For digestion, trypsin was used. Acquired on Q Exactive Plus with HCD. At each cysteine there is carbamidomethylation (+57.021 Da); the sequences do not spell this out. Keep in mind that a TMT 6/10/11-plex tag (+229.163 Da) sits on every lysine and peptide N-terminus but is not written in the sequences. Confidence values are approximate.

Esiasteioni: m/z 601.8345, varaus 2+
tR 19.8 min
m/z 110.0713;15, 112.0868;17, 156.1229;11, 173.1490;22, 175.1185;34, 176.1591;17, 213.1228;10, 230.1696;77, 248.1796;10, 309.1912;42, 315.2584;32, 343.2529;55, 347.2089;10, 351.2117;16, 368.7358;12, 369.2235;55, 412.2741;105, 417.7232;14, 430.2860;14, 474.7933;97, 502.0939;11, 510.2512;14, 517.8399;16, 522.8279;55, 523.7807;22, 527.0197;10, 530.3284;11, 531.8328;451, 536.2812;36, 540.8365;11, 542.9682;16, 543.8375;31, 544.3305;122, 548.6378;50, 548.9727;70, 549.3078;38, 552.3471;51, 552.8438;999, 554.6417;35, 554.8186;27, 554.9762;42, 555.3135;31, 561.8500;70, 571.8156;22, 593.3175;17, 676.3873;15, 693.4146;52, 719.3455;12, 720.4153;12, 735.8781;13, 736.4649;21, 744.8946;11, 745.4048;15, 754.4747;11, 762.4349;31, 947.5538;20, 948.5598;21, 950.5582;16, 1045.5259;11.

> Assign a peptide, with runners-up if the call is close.
* LS(ph)PARPPR - fairly high, 90%

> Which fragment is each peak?
112.0868 is immonium R-NH3, 175.1185 is y1, 230.1696 is cleaved tag, 315.2584 is a1, 343.2529 is b1, 347.2089 is y6++, 351.2117 is y3-H2O, 368.7358 is b5-H3PO4++, 369.2235 is y3, 412.2741 is b2-H3PO4, 417.7232 is b5++, 510.2512 is b2, 552.8438 is precursor-H3PO4++, 593.3175 is precursor-NH3++, 676.3873 is y6-NH3, 693.4146 is y6, 736.4649 is b5-H3PO4, 762.4349 is y7-H3PO4

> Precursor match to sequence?
The calculated value is m/z 601.8341, and the resulting error is +0.7 ppm.

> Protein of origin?
Smad nuclear-interacting protein (snip1, Q4V8W8), residues 24 to 31.

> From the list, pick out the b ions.
b1, b2 and b5.

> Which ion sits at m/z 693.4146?
m/z 693.4146 is labelled y6, which refers to the last 6 residues (PARPPR), charge 1+.